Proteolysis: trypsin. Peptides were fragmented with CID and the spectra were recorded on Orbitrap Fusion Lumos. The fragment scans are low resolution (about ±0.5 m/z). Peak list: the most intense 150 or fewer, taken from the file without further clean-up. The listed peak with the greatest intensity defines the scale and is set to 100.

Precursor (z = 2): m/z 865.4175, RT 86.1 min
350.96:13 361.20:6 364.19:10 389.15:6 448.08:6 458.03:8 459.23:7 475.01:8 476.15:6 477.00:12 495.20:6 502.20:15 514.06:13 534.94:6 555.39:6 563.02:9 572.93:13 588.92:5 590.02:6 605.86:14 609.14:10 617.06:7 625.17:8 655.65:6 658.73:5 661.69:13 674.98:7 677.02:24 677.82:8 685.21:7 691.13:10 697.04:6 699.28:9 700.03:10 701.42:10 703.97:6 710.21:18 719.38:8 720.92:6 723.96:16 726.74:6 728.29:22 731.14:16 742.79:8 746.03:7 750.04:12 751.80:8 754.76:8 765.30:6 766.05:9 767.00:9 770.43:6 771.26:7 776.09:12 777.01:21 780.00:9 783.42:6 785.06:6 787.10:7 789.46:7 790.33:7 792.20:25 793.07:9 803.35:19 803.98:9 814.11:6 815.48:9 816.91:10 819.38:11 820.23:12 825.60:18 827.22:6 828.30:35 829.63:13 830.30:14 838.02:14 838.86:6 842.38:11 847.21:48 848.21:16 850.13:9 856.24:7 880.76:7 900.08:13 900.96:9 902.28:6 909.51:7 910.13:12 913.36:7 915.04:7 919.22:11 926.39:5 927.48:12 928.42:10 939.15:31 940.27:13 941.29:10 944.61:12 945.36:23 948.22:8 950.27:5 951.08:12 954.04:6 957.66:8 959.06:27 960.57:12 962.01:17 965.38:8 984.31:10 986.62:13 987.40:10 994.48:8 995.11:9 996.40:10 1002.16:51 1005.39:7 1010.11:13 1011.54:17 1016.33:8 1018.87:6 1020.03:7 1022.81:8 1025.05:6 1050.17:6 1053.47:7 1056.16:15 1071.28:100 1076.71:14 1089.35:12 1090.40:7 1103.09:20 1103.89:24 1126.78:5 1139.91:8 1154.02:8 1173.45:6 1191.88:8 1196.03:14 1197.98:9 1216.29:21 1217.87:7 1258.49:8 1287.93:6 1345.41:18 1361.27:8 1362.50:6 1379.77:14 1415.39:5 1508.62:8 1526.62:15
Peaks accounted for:
350.96: y3 +FGK
830.30: y7
945.36: y8 +D
1002.16: y9 +G
1103.09: y10 +T
1345.41: y12 +EL
728.29: b7
900.08: b9 +GD
1526.62: b14
609.14: b6-H2O
710.21: b7-H2O
514.06: y4 or b5
1216.29: y11 or b12
900.96: b9 13C
Match: GLTLELTGDSNDYFGK
Estimated probability: 99%
Next best: none in contention
Formula: C76H116N18O28 | Calculated mass: 1728.8206 Da | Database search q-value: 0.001 | Neutral mass: 1728.820 Da